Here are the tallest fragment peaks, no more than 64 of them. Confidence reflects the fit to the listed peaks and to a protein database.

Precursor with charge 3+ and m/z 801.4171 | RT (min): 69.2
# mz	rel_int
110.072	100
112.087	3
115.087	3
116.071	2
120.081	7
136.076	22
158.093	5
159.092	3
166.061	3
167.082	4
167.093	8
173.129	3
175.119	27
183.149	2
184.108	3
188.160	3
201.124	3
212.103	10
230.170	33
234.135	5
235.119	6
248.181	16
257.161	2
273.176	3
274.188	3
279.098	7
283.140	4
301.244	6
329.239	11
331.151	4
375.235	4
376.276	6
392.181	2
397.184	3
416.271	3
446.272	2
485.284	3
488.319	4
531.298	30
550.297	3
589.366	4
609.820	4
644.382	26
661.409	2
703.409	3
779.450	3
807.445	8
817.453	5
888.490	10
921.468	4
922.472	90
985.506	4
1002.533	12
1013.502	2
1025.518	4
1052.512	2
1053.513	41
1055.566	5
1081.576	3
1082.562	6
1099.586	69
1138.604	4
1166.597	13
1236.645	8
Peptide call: (+229.16)-VSDLYDMIHPNANNTLTVR
Confidence: very high, 99%
Modifications: a TMT 6/10/11-plex tag on the N-terminus
Mass error: +1.3 ppm
Matched intensity: 87%
Backbone bonds with an ion: 18 of 18
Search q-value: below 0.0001
Observed mass: 2401.229 Da
Residues whose order the peaks leave open: none
Fragment matches:
immonium H 110.072
b6 922.472
y10 1099.586
b7 1053.513
whole tag 230.170
b3 531.298
y1 175.119
b4 644.382
immonium Y 136.076
b8 1166.597
y9 1002.533
b1 329.239
int. PN 212.103
y8 888.490
y11 1236.645
b5 807.445
int. YD 279.098
int. HP 235.119
y10-NH3 1082.562
a1 301.244
y7 817.453
y1-NH3 158.093
y3 375.235
a7 1025.518
y9-NH3 985.506
int. PNA 283.140
a8 1138.604
y11-H2O(2+) 609.820
y5 589.366
y4 488.319
int. TV-CO 173.129
b2 416.271
int. PNAN 397.184
y10(2+) 550.297
y6 703.409
immonium R-NH3 112.087
y2 274.188
y10-H2O 1081.576
int. TV 201.124
a5 779.450
int. PN-CO 184.108
y2-NH3 257.161
int. DLY 392.181

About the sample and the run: The biological material was derived from Synechococcus elongatus PCC 7942 = FACHB-805. Experimental condition: strain: PCC 7942. Protein digestion was performed with trypsin. Spectrometer: Q Exactive HF.